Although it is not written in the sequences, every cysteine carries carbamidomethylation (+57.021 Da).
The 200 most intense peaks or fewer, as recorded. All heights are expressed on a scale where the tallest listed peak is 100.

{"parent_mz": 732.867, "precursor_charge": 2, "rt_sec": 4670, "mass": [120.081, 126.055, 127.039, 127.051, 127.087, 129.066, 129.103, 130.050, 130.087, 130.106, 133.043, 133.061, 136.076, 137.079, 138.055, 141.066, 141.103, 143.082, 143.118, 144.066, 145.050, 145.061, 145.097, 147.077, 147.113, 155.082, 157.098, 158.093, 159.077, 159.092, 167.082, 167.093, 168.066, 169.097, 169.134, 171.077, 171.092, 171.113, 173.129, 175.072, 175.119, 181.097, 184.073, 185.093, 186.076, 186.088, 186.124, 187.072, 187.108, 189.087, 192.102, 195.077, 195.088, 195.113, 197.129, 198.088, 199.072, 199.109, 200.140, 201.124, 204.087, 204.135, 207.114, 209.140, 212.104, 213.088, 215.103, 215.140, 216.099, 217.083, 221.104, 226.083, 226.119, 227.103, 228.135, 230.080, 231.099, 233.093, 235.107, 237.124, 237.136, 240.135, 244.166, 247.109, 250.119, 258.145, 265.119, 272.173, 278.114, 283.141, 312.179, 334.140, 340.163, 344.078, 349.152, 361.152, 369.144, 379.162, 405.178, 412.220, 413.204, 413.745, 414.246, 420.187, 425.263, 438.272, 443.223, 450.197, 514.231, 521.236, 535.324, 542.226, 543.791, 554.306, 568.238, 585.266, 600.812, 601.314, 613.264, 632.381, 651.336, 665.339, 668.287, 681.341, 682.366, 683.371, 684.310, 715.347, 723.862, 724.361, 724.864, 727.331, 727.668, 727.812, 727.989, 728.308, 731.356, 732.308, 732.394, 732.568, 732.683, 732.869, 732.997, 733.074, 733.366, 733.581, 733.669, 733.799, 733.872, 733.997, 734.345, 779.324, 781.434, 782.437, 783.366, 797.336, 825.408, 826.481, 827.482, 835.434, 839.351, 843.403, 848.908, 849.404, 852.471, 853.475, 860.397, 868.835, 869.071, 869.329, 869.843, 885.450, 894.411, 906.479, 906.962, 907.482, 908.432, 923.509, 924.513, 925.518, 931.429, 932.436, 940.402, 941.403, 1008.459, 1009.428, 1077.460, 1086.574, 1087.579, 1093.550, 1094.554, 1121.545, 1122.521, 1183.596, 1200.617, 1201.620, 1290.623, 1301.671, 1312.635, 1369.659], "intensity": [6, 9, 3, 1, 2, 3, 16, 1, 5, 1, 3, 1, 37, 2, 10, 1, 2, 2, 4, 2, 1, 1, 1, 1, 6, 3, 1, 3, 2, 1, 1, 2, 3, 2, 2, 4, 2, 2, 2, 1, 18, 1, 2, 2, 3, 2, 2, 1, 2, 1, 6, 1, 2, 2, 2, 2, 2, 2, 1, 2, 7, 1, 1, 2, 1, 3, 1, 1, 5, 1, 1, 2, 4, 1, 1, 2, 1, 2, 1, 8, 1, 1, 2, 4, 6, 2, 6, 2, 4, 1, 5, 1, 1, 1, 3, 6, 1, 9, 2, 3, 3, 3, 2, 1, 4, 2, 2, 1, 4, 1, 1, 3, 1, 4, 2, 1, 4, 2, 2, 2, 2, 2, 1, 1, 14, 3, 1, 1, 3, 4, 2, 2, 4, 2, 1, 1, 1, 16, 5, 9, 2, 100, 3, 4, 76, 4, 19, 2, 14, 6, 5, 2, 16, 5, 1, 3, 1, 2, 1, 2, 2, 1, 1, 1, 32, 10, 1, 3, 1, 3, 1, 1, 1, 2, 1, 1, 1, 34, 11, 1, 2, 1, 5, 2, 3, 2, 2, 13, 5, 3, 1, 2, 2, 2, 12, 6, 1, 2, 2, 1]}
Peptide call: YTNYAAVQELHR (near certain, 99%)
Modifications: none
Formula: C65H97N19O20
Share of listed intensity explained: 58%
Backbone bonds with an ion: 11 of 11
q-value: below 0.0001
Residues whose order the peaks leave open: none
Peak identities: {"136.076": "immonium Y", "137.079": "immonium Y isotope", "143.082": "internal-AA", "143.118": "internal-AV-CO", "158.093": "y1-NH3", "171.113": "internal-AV", "175.119": "y1", "198.088": "internal-TN-H2O", "200.140": "internal-VQ-CO", "207.114": "internal-YA-CO", "216.099": "internal-TN", "228.135": "internal-VQ", "235.107": "internal-YA", "237.124": "a2", "247.109": "b2-H2O", "250.119": "internal-NY-CO", "265.119": "b2", "278.114": "internal-NY", "312.179": "y2", "349.152": "internal-NYA", "361.152": "b3-H2O", "379.162": "b3", "420.187": "internal-NYAA", "425.263": "y3", "450.197": "internal-TNYA", "514.231": "a4", "542.226": "b4", "543.791": "y9++", "554.306": "y4", "585.266": "a5", "600.812": "y10++", "601.314": "y10++ isotope", "613.264": "b5", "651.336": "y11++", "665.339": "y5-NH3", "682.366": "y5", "683.371": "y5 isotope", "723.862": "precursor-H2O++", "724.361": "precursor-NH3++", "724.864": "precursor-NH3++ isotope", "732.869": "precursor++", "733.366": "precursor++ isotope", "781.434": "y6", "782.437": "y6 isotope", "783.366": "b7", "852.471": "y7", "853.475": "y7 isotope", "906.479": "y8-NH3", "907.482": "y8-NH3 isotope", "923.509": "y8", "924.513": "y8 isotope", "925.518": "y8 2nd isotope", "1086.574": "y9", "1087.579": "y9 isotope", "1183.596": "y10-NH3", "1200.617": "y10", "1201.620": "y10 isotope", "1290.623": "b11", "1301.671": "y11"}

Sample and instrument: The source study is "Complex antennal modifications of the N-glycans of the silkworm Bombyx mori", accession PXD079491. The origin of the sample is Bombyx mori. Recorded for this sample: extract: HILIC glycopeptide enrichment, trypsin in-solution digest. Proteolytic enzyme: trypsin. Recorded with HCD fragmentation (instrument: Q Exactive HF).